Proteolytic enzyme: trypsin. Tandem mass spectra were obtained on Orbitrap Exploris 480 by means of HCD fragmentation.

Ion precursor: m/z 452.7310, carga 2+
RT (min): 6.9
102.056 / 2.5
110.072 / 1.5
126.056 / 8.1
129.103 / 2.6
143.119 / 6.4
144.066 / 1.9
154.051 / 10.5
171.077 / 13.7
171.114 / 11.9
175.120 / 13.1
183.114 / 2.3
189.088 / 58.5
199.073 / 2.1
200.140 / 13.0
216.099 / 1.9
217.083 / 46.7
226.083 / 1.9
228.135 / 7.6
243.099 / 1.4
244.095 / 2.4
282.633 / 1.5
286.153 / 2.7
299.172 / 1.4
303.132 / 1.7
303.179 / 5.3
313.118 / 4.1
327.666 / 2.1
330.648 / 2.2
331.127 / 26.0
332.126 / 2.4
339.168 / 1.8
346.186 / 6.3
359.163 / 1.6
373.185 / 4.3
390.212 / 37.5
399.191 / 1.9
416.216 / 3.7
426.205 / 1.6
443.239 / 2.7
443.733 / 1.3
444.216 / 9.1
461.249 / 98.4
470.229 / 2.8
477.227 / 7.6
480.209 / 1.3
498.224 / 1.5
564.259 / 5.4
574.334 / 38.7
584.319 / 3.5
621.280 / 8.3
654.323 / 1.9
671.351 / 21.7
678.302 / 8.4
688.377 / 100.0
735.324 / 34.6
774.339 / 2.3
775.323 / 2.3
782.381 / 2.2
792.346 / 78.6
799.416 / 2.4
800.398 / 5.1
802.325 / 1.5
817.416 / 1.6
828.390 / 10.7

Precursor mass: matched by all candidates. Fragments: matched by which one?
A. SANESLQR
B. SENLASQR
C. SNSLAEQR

Candidate B. b and y ion matches: 3 for A, 10 for B and 3 for C.

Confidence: confident, 99%
Labelled peaks:
- 175.120: y1 +R
- 303.179: y2 +Q
- 390.212: y3 +S
- 461.249: y4 +A
- 574.334: y5 +L
- 688.377: y6 +N
- 817.416: y7 +E
- 217.083: b2 +SE
- 331.127: b3 +N
- 444.216: b4 +L
- 286.153: y2-NH3
- 373.185: y3-NH3
- 443.239: y4-H2O
- 671.351: y6-NH3
- 799.416: y7-H2O
- 800.398: y7-NH3
- 199.073: b2-H2O
- 313.118: b3-H2O
- 426.205: b4-H2O
- 498.224: b5-NH3
- 189.088: a2
- 303.132: a3
- 416.216: a4
- 216.099: internal SQ
- 226.083: internal EN-H2O
- 244.095: internal EN
- 299.172: internal NLA
- 102.056: immonium E
Probable co-eluting peptide: LGGGGSMGNR (2+, m/z 453.22): b2 171.114, b3 228.135, y3 346.186, y4 477.227, y5 564.259, y6 621.280, y7 678.302, y8 735.324, y9 792.346